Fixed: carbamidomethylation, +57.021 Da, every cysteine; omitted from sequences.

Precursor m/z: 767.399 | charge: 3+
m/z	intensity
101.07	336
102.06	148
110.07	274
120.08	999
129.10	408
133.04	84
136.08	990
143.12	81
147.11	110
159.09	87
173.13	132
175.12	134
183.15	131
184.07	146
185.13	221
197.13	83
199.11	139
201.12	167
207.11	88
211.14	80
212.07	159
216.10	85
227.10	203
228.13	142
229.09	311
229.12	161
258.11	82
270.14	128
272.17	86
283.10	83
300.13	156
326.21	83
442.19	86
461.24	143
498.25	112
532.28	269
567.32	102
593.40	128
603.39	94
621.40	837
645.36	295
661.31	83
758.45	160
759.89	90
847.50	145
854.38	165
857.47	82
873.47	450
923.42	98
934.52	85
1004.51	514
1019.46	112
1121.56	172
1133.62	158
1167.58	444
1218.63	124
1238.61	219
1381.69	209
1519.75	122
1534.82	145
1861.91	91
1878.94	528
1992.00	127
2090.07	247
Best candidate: IR[Label:13C(6)15N(4)]ELVPESQAYMDLLAFER[Label:13C(6)15N(4)] [99%]
PTMs: a heavy SILAC label on R2 and a heavy SILAC label on R19 | Calculated monoisotopic mass: 2299.1785 Da | Matched intensity: 58% | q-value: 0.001 | Observed mass: 2299.175 Da
Identified fragments: 120.08 is imm(F); 136.08 is imm(Y); 621.40 is b5; 1004.51 is y8; 873.47 is y7; 1167.58 is y9; 101.07 is imm(Q); 645.36 is y5; 532.28 is y4; 185.13 is y1; 1238.61 is y10; 227.10 is int(PE); 201.12 is int(DL-28); 229.12 is int(DL); 758.45 is y6; 1133.62 is b10; 102.06 is imm(E); 847.50 is b7; 461.24 is y3; 199.11 is int(PE-28); 593.40 is a5; 567.32 is b10^2; 603.39 is b5-18; 442.19 is int(PESQ); 934.52 is b8; 216.10 is int(SQ); 197.13 is int(VP)

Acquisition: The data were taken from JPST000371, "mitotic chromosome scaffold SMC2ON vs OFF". Source species: Gallus gallus. Conditions of this sample: material: mitotic chromosome scaffold; silac mix: SMC2 on versus SMC2 off. The peptides result from digestion with trypsin. Measurements were performed with LTQ Orbitrap Velos as the instrument.